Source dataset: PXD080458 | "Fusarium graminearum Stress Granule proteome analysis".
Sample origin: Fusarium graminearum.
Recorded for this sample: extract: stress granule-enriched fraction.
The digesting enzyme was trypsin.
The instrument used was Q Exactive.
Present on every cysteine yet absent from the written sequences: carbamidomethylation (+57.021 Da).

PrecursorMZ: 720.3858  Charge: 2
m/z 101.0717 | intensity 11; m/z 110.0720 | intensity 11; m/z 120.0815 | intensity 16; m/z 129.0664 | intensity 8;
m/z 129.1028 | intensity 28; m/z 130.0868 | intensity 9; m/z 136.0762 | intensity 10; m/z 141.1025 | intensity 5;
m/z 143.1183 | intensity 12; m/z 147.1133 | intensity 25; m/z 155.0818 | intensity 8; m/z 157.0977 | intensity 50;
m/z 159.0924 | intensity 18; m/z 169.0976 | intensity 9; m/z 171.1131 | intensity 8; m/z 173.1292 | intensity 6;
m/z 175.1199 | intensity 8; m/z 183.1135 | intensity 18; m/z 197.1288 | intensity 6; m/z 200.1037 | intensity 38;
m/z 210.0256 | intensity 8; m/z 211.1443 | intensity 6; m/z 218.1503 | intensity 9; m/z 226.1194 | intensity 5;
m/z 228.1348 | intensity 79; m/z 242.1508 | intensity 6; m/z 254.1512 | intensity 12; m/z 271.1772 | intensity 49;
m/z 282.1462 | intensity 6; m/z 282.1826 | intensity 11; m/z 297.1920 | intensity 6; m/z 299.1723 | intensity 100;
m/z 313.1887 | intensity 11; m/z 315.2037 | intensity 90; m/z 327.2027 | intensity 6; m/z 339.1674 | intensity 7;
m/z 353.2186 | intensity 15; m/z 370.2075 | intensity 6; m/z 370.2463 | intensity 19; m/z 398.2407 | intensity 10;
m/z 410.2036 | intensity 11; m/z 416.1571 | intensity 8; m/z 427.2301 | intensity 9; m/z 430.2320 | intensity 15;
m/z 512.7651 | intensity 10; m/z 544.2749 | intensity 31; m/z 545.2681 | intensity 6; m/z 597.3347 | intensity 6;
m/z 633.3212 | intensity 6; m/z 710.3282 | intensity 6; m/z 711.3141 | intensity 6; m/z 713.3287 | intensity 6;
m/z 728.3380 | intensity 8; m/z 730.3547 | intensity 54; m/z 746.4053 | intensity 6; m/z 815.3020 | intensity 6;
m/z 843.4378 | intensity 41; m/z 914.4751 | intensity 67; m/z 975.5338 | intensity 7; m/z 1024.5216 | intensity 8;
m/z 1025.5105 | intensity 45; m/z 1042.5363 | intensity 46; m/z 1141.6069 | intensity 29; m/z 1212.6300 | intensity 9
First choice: VGAAVQALWNDPAK
Chance of being right: 0.99
Explained intensity: 81%
Bond coverage: 12 of 13
Source protein: Guanine nucleotide-binding protein alpha-3 subunit (FUG_LOCUS187868, A0A4U9EXD0)
Location: 126-139
Neutral mass: 1438.757 Da
Matched peaks: Imm-Q at 101.0717, GA internal at 129.0664, a(2) at 129.1028, y(1)-17 at 130.0868, PA-28 internal at 141.1025, AV-28 internal at 143.1183, y(1) at 147.1133, b(2) at 157.0977, Imm-W at 159.0924, PA internal at 169.0976, AV internal at 171.1131, QA internal at 200.1037, y(2) at 218.1503, b(3) at 228.1348, AAV internal at 242.1508, a(4) at 271.1772, y(3)-18 at 297.1920, b(4) at 299.1723, QAL internal at 313.1887, y(3) at 315.2037, AAVQ internal at 370.2075, a(5) at 370.2463, b(5) at 398.2407, WND internal at 416.1571, y(4) at 430.2320, y(9)-18(2+) at 512.7651, y(5) at 544.2749, b(7) at 597.3347, y(6)-17 at 713.3287, y(6) at 730.3547, y(7) at 843.4378, y(8) at 914.4751, y(9)-18 at 1024.5216, y(9)-17 at 1025.5105, y(9) at 1042.5363, y(10) at 1141.6069, y(11) at 1212.6300